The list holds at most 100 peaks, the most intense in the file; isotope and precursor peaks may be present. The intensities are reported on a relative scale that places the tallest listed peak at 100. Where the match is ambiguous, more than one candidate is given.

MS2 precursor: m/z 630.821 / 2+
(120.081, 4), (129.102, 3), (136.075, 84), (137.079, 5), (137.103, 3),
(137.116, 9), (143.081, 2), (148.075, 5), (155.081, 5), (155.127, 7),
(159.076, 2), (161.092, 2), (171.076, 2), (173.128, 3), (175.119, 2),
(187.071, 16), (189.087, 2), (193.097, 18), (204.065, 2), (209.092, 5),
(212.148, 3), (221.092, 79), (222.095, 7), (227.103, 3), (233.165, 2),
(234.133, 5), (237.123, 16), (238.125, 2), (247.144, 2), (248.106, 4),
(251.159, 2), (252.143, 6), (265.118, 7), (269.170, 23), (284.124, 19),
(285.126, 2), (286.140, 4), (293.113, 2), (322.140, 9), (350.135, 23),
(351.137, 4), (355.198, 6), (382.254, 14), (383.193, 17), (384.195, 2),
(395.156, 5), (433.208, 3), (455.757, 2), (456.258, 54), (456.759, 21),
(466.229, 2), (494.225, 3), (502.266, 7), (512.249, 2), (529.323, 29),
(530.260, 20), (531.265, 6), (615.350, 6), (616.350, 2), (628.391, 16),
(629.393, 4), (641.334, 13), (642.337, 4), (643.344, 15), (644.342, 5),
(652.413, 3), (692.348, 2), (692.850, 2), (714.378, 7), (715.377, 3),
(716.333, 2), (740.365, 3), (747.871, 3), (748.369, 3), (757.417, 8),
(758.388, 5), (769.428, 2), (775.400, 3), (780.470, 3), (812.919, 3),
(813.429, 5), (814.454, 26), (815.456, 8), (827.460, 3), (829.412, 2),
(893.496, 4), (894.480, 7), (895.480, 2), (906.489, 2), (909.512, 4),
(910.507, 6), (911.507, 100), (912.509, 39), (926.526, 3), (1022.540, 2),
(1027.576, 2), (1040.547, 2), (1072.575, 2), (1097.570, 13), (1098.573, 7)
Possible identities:
  YGEPGEVFINK(+8.01), 99%
PTMs: a heavy SILAC label on K11
Formula: C52[13C]6H85N11[15N]2O18
Share of listed intensity explained: 79%
Cleavages seen: 9 of 10
Protein: Splicing factor, proline- and glutamine-rich (SFPQ, P23246)
Taxon: Homo sapiens
Neutral mass: 1259.627 Da
Order taken from the database: G5-E6
Peak labels:
120.081	imm. F
136.075	imm. Y
137.079	imm. Y M+1
137.116	y1-18
155.081	internal PG
155.127	y1
159.076	internal GE-28
187.071	internal GE
193.097	a2
209.092	internal EP-18
221.092	b2
222.095	b2 M+1
227.103	internal EP
247.144	internal VF
251.159	y2-18
252.143	y2-17
269.170	y2
284.124	internal GEP
285.126	internal GEP M+1
286.140	internal GEV
322.140	a3
350.135	b3
351.137	b3 M+1
382.254	y3
383.193	internal PGEV
384.195	internal PGEV M+1
433.208	internal GEVF
456.258	y8^2
456.759	y8^2 M+1
529.323	y4
530.260	internal PGEVF
531.265	internal PGEVF M+1
628.391	y5
629.393	y5 M+1
643.344	internal PGEVFI
644.342	internal PGEVFI M+1
814.454	y7
815.456	y7 M+1
893.496	y8-18
894.480	y8-17
895.480	y8-17 M+1
911.507	y8
912.509	y8 M+1
1022.540	y9-18
1040.547	y9
1097.570	y10
1098.573	y10 M+1

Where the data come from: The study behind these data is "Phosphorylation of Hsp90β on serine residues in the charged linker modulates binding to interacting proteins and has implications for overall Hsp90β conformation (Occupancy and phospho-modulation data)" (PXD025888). Biological source: Homo sapiens. The mass spectrometer was Orbitrap Fusion.